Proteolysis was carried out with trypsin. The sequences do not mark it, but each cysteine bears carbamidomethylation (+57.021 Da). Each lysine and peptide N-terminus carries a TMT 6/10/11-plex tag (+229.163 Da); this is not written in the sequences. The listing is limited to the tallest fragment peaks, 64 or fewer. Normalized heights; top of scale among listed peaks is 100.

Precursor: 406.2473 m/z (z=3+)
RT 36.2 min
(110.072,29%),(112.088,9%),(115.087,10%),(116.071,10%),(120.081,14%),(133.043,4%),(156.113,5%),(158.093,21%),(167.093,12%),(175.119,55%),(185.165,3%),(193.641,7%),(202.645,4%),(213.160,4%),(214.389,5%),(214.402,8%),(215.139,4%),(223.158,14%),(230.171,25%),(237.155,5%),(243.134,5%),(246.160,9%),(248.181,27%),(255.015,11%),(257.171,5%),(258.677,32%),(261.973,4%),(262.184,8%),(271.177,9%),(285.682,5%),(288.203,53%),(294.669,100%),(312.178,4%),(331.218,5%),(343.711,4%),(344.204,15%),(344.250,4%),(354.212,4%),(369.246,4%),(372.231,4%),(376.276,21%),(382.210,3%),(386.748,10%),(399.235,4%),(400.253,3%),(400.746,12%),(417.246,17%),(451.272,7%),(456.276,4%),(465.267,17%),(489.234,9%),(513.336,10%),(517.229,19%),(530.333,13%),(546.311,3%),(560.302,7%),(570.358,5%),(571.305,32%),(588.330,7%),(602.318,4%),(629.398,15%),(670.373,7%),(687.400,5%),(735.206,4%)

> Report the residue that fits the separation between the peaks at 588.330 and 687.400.
The gap comes to 99.070. The residue that fits is valine (V), residue mass 99.068.

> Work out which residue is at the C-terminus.
Arginine, written R.

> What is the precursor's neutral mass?
1215.720 Da, calculated as (m/z − 1.00728) × 3.

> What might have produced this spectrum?
1) RSDVIEIR - fairly high, 90%

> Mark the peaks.
* 112.09 = R-17 immonium
* 158.09 = y1-17
* 175.12 = y1
* 185.17 = int. VI-28
* 193.64 = b1^2
* 213.16 = int. VI
* 215.14 = int. IE-28
* 230.17 = intact tag
* 237.16 = b2^2
* 243.13 = int. IE
* 271.18 = y2-17
* 288.20 = y2
* 294.67 = b3^2
* 344.20 = b4^2
* 399.24 = y3-18
* 400.75 = b5^2
* 417.25 = y3
* 456.28 = b2-17
* 465.27 = b6^2
* 530.33 = y4
* 571.31 = b3-17
* 588.33 = b3
* 629.40 = y5
* 670.37 = b4-17
* 687.40 = b4

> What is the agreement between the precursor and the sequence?
The theoretical m/z is 406.2452, which gives an error of +5.1 ppm.